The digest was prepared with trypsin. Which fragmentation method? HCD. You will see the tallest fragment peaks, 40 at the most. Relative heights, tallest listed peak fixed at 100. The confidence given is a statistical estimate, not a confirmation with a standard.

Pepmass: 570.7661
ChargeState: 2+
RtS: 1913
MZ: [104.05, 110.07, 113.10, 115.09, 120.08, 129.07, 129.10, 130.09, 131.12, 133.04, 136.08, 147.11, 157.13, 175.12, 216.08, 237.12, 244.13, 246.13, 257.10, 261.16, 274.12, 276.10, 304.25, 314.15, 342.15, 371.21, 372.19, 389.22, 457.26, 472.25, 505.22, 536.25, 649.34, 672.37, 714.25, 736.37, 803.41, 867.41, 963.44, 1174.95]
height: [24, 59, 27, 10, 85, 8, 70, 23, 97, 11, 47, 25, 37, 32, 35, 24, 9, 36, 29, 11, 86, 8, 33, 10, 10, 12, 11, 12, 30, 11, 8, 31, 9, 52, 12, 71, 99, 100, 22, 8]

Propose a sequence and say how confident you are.
LC[+57.0215]MSLM[+15.9949]QNK (0.99)

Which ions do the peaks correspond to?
[(147.11, "y(1)"), (261.16, "y(2)"), (389.22, "y(3)"), (536.25, "y(4)"), (649.34, "y(5)"), (736.37, "y(6)"), (867.41, "y(7)"), (274.12, "b(2)"), (129.10, "y(1)-H2O"), (130.09, "y(1)-NH3"), (244.13, "y(2)-NH3"), (371.21, "y(3)-H2O"), (372.19, "y(3)-NH3"), (472.25, "y(4)-CH4SO"), (672.37, "y(6)-CH4SO"), (803.41, "y(7)-CH4SO"), (963.44, "y(8)-CH4SO"), (505.22, "y(8)-H2O^2+"), (246.13, "a(2)"), (104.05, "imm M"), (133.04, "imm C(cam)")]

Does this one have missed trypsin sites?
Zero missed sites.

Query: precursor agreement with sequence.
The error is +3.4 ppm relative to the theoretical m/z of 570.7641.

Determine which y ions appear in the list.
y1, y2, y3, y4, y5, y6 and y7.